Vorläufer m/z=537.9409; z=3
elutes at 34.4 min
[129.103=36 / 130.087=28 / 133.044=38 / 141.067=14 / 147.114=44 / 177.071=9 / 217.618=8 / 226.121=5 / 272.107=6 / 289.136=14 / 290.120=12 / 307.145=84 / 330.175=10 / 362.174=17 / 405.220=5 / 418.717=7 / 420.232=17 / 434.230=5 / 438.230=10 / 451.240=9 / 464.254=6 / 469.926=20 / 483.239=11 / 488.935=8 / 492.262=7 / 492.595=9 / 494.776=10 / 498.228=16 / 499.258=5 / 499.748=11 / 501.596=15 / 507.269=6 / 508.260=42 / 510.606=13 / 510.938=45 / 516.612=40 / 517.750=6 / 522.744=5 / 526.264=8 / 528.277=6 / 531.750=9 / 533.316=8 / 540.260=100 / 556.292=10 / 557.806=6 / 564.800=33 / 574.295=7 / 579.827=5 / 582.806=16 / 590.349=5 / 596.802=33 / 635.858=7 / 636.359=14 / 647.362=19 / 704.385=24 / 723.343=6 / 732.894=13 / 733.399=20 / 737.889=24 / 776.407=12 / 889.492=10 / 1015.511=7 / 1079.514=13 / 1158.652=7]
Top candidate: M[+15.9949]GHRPQLENLLC[+57.0215]K
Confidence: firm
Elemental formula: C67H114N22O20S2
Error: -0.8 ppm
Matched intensity: 66%
Bond coverage: 11 of 12
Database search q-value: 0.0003
Termini: one end was not made by the enzyme
Matched peaks:
[129.103=36 y1-H2O / 130.087=28 y1-NH3 / 133.044=38 C(cam) immonium / 141.067=14 b2-CH4SO / 147.114=44 y1 / 177.071=9 a2 / 217.618=8 unassigned / 226.121=5 int PQ / 272.107=6 unassigned / 289.136=14 b5-H2O^2 / 290.120=12 y2-NH3 / 307.145=84 y2 / 330.175=10 unassigned / 362.174=17 b6^2 / 405.220=5 unassigned / 418.717=7 b7^2 / 420.232=17 y3 / 434.230=5 b4-CH4SO / 438.230=10 unassigned / 451.240=9 unassigned / 464.254=6 unassigned / 469.926=20 y11^3 / 483.239=11 b8^2 / 488.935=8 y12^3 / 492.262=7 unassigned / 492.595=9 unassigned / 494.776=10 unassigned / 498.228=16 b4 / 499.258=5 unassigned / 499.748=11 unassigned / 501.596=15 unassigned / 507.269=6 unassigned / 508.260=42 unassigned / 510.606=13 unassigned / 510.938=45 unassigned / 516.612=40 parent-CH4SO^3 / 517.750=6 unassigned / 522.744=5 unassigned / 526.264=8 unassigned / 528.277=6 unassigned / 531.750=9 b9-NH3^2 / 533.316=8 y4 / 540.260=100 b9^2 / 556.292=10 unassigned / 557.806=6 y9^2 / 564.800=33 unassigned / 574.295=7 unassigned / 579.827=5 unassigned / 582.806=16 unassigned / 590.349=5 unassigned / 596.802=33 b10^2 / 635.858=7 y10^2 / 636.359=14 unassigned / 647.362=19 y5 / 704.385=24 y11^2 / 723.343=6 b6 / 732.894=13 y12^2 / 733.399=20 y12^2 13C / 737.889=24 unassigned / 776.407=12 y6 / 889.492=10 y7 / 1015.511=7 b9-CH4SO / 1079.514=13 b9 / 1158.652=7 unassigned]

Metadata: Proteins were digested with trypsin. Recorded with HCD fragmentation (instrument: Orbitrap Exploris 480).